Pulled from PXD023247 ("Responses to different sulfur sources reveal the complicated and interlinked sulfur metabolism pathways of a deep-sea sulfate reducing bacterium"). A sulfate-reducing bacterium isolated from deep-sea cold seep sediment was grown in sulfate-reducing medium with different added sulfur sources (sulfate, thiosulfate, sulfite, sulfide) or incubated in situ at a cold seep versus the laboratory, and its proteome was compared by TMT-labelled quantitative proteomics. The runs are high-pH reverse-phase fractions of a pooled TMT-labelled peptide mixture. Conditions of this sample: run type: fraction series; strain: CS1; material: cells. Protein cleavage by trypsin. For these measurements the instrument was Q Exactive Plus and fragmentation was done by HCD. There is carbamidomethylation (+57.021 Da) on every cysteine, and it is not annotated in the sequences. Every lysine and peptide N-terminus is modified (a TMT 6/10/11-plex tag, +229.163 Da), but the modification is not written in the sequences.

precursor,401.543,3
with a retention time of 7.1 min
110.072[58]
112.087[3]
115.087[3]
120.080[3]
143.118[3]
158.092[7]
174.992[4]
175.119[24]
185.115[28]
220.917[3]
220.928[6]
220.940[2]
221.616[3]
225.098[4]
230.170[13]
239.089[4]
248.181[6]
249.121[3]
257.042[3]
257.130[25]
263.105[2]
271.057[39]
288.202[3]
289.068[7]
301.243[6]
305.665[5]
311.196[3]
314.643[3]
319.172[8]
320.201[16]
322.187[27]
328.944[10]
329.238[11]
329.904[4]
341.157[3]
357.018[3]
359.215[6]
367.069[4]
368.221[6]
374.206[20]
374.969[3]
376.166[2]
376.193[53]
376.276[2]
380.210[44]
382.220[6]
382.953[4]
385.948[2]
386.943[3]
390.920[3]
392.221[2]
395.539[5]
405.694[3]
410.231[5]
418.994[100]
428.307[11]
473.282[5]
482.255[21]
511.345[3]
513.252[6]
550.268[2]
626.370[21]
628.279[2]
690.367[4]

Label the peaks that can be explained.
y(1) at 175.119 | y(3) at 319.172 | y(4) at 376.193 | y(5) at 513.252 | y(5)²⁺ at 257.130 | y(6) at 628.279 | y(6)²⁺ at 314.643 | b(1) at 329.238 | b(2) at 428.307 | b(4) at 690.367 | y(1)-NH3 at 158.092 | b(3)-CH4SO at 511.345 | b(4)-CH4SO at 626.370 | a(1) at 301.243 | precursor-CH4SO³⁺ at 380.210 | precursor-H2O³⁺ at 395.539 | immonium H at 110.072 | immonium R-NH3 at 112.087 | whole tag at 230.170

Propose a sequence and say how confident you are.
VVM(ox)DHGSGR
Probability: 0.99

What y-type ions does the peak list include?
y1, y3, y4, y5 and y6.